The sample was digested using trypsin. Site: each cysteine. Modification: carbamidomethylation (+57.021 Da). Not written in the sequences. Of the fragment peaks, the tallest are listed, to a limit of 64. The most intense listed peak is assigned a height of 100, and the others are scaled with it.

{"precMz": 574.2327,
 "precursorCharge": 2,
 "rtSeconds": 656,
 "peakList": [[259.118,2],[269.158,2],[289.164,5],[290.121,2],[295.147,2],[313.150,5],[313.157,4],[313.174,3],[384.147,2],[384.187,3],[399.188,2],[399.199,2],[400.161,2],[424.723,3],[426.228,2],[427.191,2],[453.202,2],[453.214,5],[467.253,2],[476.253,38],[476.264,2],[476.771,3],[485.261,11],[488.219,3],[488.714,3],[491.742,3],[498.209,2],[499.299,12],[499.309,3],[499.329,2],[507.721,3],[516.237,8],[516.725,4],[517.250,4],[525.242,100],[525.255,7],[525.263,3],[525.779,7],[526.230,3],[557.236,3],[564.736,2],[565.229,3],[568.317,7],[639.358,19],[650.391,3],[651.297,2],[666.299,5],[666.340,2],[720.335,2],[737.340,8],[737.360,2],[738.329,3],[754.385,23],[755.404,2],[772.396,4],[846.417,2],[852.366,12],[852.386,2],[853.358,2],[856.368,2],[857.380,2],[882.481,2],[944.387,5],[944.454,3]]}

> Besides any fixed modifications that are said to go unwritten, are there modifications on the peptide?
Yes. To be listed: phosphorylation on S1 and phosphorylation on S5.

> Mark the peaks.
289.164 [y2 +NR] | 499.299 [y4 +PI] | 666.299 [y5 +S(ph)] | 737.340 [y6 +A] | 852.366 [y7 +D] | 568.317 [y5-H3PO4] | 639.358 [y6-H3PO4] | 754.385 [y7-H3PO4] | 882.481 [y8-H3PO4] | 313.150 [b3-H3PO4] | 384.187 [b4-H3PO4] | 525.242 [parent-H3PO4++] | 565.229 [parent-H2O++]

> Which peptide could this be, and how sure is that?
S(ph)KDAS(ph)PINR (prob. 0.99)

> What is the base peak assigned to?
For m/z 525.242, the assignment is parent-H3PO4++: the whole peptide after loss of phosphoric acid.

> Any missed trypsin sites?
The number of missed sites is 1: after K2.

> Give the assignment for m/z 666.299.
The signal at m/z 666.299 corresponds to y5, namely the last 5 residues (SPINR), charge 1+.